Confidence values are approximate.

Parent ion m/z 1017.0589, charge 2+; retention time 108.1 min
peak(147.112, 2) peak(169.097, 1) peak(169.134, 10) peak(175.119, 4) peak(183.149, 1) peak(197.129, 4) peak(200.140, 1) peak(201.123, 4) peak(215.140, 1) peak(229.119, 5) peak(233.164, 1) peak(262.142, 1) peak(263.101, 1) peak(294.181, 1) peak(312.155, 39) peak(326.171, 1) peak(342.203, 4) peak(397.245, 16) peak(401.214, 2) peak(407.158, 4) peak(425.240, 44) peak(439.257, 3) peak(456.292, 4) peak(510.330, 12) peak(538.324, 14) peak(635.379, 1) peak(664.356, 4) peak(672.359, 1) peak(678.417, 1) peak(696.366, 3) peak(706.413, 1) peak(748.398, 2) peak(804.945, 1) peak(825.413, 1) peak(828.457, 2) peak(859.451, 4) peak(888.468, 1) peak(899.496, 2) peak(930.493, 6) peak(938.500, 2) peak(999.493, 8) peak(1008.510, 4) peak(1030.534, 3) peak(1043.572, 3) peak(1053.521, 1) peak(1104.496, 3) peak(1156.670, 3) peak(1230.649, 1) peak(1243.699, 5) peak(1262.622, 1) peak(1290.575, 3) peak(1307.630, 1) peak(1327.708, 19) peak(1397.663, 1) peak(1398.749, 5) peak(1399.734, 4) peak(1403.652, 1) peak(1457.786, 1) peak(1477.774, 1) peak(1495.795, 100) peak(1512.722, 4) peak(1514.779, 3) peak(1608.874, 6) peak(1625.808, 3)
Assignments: 175.119 (y1), 456.292 (y4), 828.457 (y8), 899.496 (y9), 1030.534 (y10), 1230.649 (y12), 1327.708 (y13), 664.356 (y13^2), 1398.749 (y14), 1495.795 (y15), 748.398 (y15^2), 1608.874 (y16), 804.945 (y16^2), 197.129 (b2), 312.155 (b3), 425.240 (b4), 538.324 (b5), 635.379 (b6), 706.413 (b7), 1477.774 (y15-H2O), 169.134 (a2), 397.245 (a4), 510.330 (a5), 678.417 (a7), 169.097 (int. PA), 201.123 (int. SI), 229.119 (int. DL), 342.203 (int. DLI), 439.257 (int. DLIP)
Call: PVDLIPAPSIMAGVSELPAR
Estimated confidence: very high
Close rivals: none in contention
Error: +0.3 ppm | Share of listed intensity explained: 78% | Backbone bonds with an ion: 12 of 19 | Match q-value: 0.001 | From protein: Uncharacterized protein (F7D13_03895, A0ABX6EGZ5) | Residues: 215-234 | Order taken from the database: P1-V2, S9-I10, G13-E16, L17-A19

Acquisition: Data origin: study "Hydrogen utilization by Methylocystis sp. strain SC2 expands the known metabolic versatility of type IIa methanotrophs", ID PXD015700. The sample analysed here came from Methylocystis hydrogenophila. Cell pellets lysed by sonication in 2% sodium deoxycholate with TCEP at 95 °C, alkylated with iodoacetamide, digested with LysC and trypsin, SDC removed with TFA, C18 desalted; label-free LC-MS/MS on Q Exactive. Sample details: strain: SC2; material: cells. The digesting enzyme was trypsin. Mass spectrometer used: Q Exactive.